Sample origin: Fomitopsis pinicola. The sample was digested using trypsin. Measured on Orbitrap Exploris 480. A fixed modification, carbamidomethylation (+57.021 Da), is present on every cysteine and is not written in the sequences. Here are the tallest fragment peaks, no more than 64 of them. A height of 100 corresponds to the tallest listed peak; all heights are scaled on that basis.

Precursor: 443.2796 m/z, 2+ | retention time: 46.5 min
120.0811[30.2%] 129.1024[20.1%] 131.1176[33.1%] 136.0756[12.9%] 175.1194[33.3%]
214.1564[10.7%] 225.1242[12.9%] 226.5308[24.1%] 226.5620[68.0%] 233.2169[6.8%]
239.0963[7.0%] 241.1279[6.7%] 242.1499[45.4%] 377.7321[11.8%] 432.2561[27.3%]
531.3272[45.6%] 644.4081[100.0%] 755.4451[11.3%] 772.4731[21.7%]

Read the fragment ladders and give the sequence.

Neutral mass 884.545 Da (precursor m/z 443.2796, 2+).

y ladder as read from the C-terminus, with water plus a proton (19.018) as the base:
y1 175.1194: +156.1016 = R
y 432.2561: +257.1367 = possibly E + K, or R + T
y 531.3272: +99.0711 = V
y 644.4081: +113.0809 = L/I
y 772.4731: +128.0650 = Q
Subtracting the last y ion from MH+: 113.08 = L/I

Putting the steps together: LQLV<257.1367>R. This is not a full sequence. Leu and Ile weigh the same, so both are written L.

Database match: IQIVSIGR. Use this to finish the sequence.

The gap of 257.1367 is SIG, calculated 257.138.
Total: 884.544 Da calculated, 884.545 Da from the precursor.

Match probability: 0.98
Peak identities: {"175.1194": "y1", "214.1564": "a2", "225.1242": "b2-NH3", "242.1499": "b2", "377.7321": "y7-H2O++", "432.2561": "y4", "531.3272": "y5", "644.4081": "y6", "755.4451": "y7-NH3", "772.4731": "y7"}